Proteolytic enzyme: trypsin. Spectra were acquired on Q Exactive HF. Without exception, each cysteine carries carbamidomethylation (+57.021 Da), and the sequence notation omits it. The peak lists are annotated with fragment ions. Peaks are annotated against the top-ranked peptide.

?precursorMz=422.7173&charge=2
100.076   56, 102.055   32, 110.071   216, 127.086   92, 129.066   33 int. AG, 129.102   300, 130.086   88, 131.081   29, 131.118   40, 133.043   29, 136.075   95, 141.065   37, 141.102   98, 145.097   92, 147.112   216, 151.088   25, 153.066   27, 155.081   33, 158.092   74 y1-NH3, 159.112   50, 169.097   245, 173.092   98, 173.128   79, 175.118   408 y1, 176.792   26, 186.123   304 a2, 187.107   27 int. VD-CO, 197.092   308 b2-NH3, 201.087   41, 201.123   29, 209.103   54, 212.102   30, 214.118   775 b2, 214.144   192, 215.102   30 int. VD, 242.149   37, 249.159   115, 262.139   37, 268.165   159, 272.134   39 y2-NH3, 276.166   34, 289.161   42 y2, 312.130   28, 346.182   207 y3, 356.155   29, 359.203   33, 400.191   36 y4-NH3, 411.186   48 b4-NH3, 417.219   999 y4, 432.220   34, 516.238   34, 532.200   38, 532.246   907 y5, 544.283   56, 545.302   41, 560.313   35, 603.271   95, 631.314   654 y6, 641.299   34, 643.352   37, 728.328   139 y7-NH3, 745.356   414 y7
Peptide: VNVDAGNR (0.99)
Elemental formula: C33H57N13O13
Theoretical neutral mass: 843.4199 Da
Precursor mass error: +0.2 ppm
Intensity explained: 63%
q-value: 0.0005
Neutral mass: 843.420 Da